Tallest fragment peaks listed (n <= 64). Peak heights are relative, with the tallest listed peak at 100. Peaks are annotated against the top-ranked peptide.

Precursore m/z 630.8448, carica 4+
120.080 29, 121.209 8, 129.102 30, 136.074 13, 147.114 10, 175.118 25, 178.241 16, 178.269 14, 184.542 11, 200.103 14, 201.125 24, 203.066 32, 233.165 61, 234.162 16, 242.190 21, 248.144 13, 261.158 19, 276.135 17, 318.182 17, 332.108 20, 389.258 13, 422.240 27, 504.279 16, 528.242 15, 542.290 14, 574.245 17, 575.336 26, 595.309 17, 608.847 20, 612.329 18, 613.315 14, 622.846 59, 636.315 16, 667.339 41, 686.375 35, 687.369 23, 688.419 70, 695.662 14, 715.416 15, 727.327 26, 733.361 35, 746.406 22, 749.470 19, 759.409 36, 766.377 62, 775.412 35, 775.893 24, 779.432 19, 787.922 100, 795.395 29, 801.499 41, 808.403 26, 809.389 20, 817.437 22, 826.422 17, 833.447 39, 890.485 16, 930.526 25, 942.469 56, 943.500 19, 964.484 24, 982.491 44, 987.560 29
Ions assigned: 175.118 y1 +R | 759.409 y13 2+ | 787.922 y14 2+ +G | 612.329 y16 3+ +FL | 242.190 b2 +KI | 686.375 b6 | 833.447 b7 +F | 636.315 b17 3+ | 120.080 imm. F
Best hit: KIESLDFLGSLTHHEQAINVIR
Conf.: 0.90
Mods: none; Elemental formula: C112H182N32O34; Theoretical neutral mass: 2519.3496 Da; Error: +0.2 ppm; Cleavages seen: 7 of 21; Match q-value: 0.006; Precursor neutral mass: 2519.350 Da; Order not shown by the fragments: K1-I2, E3-D6, S10-A17, I18-I21

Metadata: Digested with trypsin. Note that fragmentation was by HCD.